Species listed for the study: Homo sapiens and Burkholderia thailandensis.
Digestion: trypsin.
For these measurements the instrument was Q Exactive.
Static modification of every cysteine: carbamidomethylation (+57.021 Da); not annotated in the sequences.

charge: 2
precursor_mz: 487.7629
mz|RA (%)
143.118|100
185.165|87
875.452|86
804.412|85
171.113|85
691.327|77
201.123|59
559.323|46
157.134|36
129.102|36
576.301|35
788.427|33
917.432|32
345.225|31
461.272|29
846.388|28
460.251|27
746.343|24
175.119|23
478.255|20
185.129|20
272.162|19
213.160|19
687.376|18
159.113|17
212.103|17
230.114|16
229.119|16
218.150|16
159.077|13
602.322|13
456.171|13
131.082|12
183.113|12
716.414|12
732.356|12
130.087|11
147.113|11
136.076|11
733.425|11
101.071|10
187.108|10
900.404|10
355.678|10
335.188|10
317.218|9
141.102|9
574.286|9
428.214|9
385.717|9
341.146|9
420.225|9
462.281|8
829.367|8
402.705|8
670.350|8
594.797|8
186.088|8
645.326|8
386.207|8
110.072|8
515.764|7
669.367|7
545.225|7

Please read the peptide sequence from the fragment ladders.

The precursor m/z of 487.7629 at charge 2+ translates to a neutral mass of 973.511 Da.

Start at 19.018 (water plus a proton) and follow the y series from the C-terminus:
y1 147.113: +128.095 = K
y2 218.150: +71.037 = A
y3 317.218: +99.068 = V
y5 461.272: +144.054 = a gap that could be G + S
y6 576.301: +115.029 = D
y7 691.327: +115.026 = D
y8 804.412: +113.085 = L/I
y9 875.452: +71.040 = A
From the final y ion to the whole peptide (MH+): 99.07 = V

So far the sequence reads VALDD<gap 144.054>VAK, with masses in place of the unread parts. Each L may be isoleucine.

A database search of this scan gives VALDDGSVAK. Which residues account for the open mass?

144.054: GS, 144.053 by calculation
Total: 973.508 Da calculated, 973.511 Da from the precursor.

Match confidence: 99%
Fragment assignments: 143.12: a2; 875.45: y9; 804.41: y8; 171.11: b2; 691.33: y7; 201.12: y2-NH3; 157.13: internal AL-CO; 129.10: y1-H2O; 576.30: y6; 461.27: y5; 185.13: internal AL; 159.11: internal SV-CO; 229.12: internal LD; 218.15: y2; 130.09: y1-NH3; 147.11: y1; 187.11: internal SV; 317.22: y3; 402.71: y8^2+